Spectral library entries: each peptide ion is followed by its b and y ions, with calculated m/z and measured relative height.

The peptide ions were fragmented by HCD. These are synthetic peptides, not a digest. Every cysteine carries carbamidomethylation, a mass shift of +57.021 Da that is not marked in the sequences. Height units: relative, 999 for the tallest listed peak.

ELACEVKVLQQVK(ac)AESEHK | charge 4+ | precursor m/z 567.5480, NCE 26
147.113 60 y1
243.134 80 b2
250.627 10 y4++
284.172 50 y2
350.667 20 y6++
409.211 20 y10+++
435.719 110 y7++
446.905 50 y11+++
485.254 150 y8++
500.246 90 y4
522.626 140 y13+++
523.289 20 b13+++
549.283 140 y9++
555.649 230 y14+++
598.663 410 y15+++
613.312 210 y10++
629.289 120 y5
649.842 20 b11++
652.007 819 y16+++
669.854 120 y11++
675.686 999 y17+++
700.326 330 y6
713.381 50 y18+++
719.388 140 y12++
783.436 80 y13++
832.970 50 y14++
870.432 350 y7
897.491 100 y15++
929.476 10 b8
969.500 80 y8
1097.559 20 y9

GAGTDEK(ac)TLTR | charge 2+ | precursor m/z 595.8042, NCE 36
129.066 300 b2
175.119 280 y1
186.087 150 b3
276.167 350 y2
287.135 60 b4
330.706 20 y5++
389.251 310 y3
395.227 10 y6++
452.740 20 y7++
490.298 799 y4
660.404 759 y5
789.446 749 y6
904.473 999 y7
1005.521 150 y8
1062.543 440 y9

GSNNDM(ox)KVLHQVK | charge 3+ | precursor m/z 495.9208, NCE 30
145.061 460 b2
147.113 350 y1
246.181 110 y2
256.153 140 y4++
312.695 90 y5++
362.229 100 y6++
374.240 260 y3
511.299 789 y4
614.329 999 y10++
624.383 729 y5
671.351 939 y11++
714.867 80 y12++
723.451 320 y6
763.304 50 b7
862.372 50 b8